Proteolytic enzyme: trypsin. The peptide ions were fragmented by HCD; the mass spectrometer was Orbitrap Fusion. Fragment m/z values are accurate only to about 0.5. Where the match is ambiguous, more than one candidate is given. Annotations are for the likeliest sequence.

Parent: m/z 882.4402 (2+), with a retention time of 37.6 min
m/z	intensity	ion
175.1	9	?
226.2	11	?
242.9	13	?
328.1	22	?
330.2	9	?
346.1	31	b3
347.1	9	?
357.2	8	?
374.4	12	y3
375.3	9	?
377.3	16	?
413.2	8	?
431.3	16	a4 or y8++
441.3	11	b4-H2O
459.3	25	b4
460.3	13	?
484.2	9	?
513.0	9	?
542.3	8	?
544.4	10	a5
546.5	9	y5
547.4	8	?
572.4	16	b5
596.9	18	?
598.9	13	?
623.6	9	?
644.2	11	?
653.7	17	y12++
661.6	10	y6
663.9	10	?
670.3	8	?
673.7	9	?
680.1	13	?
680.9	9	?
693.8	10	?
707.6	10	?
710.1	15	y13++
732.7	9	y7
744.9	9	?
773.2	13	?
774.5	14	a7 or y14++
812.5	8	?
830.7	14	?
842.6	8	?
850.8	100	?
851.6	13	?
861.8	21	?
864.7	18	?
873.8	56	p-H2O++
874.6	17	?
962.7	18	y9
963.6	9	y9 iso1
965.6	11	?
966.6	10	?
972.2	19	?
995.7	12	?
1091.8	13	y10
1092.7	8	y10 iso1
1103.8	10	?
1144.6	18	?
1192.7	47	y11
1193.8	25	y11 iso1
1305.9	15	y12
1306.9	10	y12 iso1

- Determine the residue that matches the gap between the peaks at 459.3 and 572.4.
  The peaks are 113.1 apart, matching leucine or isoleucine (L/I) with residue mass 113.1.

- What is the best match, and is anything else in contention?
  1. ESEIITETEADTAAKR - 0.99

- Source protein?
  Putative flagellar FlbT family protein (TK0001_4874, A0A1P8QJ38), residues 40 to 55; it is shared, with other genes numbering 1.